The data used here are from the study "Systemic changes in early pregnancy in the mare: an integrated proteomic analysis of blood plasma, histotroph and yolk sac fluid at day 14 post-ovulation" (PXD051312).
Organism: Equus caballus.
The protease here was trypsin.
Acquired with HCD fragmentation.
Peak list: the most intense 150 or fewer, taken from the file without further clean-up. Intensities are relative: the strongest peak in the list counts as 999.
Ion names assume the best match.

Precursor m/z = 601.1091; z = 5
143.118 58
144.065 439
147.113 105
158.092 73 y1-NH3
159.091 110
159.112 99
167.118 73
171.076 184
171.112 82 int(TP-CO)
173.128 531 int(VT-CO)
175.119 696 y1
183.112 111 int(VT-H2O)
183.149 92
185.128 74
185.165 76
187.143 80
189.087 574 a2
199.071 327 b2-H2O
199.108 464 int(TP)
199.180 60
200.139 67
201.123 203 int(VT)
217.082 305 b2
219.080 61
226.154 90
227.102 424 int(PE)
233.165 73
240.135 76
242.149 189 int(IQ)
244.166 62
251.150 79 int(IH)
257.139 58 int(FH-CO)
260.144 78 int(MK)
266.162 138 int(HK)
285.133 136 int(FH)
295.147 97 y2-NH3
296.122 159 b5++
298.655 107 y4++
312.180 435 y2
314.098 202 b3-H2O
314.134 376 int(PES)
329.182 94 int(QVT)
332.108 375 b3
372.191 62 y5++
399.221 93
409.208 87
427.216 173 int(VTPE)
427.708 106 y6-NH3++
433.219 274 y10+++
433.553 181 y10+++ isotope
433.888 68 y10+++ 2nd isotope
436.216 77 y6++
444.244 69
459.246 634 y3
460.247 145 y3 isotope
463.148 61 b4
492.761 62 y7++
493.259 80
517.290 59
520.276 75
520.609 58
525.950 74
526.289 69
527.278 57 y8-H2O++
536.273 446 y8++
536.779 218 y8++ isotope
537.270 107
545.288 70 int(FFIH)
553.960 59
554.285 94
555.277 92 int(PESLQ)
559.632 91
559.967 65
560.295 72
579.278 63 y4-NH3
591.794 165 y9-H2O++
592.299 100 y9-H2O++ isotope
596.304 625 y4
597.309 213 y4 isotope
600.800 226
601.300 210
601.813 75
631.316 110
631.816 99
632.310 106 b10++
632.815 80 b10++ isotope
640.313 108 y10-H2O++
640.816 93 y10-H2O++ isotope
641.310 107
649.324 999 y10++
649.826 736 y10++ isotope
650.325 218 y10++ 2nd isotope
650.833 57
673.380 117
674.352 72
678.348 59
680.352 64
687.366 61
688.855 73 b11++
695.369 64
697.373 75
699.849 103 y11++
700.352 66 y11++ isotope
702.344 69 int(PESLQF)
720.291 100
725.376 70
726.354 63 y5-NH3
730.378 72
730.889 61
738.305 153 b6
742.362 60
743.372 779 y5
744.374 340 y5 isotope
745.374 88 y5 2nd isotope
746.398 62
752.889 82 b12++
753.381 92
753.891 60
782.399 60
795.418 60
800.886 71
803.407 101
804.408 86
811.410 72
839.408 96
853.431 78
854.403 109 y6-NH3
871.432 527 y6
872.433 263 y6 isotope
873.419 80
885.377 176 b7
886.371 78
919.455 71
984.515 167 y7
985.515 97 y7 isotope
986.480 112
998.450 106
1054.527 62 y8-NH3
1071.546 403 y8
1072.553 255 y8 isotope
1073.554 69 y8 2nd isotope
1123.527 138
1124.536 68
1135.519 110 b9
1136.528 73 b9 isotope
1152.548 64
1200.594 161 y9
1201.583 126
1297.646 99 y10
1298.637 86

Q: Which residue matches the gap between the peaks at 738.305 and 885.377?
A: They sit 147.072 apart, and that matches phenylalanine (F) (residue mass 147.068).

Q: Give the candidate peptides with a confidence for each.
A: DTDMKFFIHKIQVTPESLQFHFHR, 99%